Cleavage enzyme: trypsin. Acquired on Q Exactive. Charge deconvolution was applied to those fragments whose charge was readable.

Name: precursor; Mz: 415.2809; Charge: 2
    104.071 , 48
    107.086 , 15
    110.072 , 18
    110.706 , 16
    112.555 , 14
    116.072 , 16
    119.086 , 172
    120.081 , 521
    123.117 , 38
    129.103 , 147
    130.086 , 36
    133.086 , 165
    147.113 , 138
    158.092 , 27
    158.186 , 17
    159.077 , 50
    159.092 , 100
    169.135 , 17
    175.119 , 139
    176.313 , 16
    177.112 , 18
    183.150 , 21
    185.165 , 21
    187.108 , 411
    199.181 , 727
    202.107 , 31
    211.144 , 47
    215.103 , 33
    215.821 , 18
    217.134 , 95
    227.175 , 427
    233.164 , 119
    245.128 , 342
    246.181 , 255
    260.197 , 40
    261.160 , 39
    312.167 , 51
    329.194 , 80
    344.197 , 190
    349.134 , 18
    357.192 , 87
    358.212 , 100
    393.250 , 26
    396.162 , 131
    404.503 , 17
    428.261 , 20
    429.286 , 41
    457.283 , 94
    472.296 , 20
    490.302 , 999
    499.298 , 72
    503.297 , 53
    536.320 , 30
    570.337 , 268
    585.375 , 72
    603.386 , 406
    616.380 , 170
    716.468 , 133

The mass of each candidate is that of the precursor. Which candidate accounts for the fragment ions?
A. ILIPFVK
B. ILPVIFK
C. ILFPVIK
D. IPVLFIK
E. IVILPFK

It is A, ILIPFVK. Matched ions (b and y): 7 for A, 4 for B, 5 for C, 4 for D and 2 for E.

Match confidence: high
Fragment matches: 147.113 y1, 246.181 y2, 393.250 y3, 490.302 y4, 603.386 y5, 716.468 y6, 227.175 b2, 129.103 y1-H2O, 130.086 y1-NH3, 199.181 a2, 183.150 int IP-CO, 211.144 int IP, 217.134 int PF-CO, 245.128 int PF, 344.197 int PFV, 358.212 int IPF, 457.283 int IPFV, 120.081 Imm-F